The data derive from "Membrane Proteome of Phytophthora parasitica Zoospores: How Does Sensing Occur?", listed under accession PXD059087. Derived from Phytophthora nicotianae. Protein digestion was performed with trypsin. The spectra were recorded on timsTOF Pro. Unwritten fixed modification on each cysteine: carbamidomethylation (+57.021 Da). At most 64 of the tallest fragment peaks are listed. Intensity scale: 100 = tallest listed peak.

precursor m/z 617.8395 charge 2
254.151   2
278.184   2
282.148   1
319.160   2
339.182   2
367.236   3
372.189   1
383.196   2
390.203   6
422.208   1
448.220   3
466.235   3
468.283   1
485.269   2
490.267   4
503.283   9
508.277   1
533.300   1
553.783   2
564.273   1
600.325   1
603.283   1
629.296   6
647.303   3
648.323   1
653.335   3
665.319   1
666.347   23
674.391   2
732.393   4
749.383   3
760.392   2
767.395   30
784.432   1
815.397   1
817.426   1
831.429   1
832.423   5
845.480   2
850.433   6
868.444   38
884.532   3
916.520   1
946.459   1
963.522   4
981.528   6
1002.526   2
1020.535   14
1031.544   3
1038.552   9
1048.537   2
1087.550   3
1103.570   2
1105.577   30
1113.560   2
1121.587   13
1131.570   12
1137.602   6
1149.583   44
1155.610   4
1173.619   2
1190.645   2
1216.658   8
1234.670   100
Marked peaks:
319.160: y3
390.203: y4
503.283: y5
666.347: y6
767.395: y7
868.444: y8
981.528: y9
1038.552: y10
1121.587: y11
254.151: b3
367.236: b4
468.283: b5
732.393: b7
845.480: b8
916.520: b9
1031.544: b10
372.189: y4-H2O
485.269: y5-H2O
749.383: y7-H2O
850.433: y8-H2O
963.522: y9-H2O
1020.535: y10-H2O
1103.570: y11-H2O
1234.670: precursor
Candidate sequences:
* LT[Dehydrated]GITTYLADGK (leaning)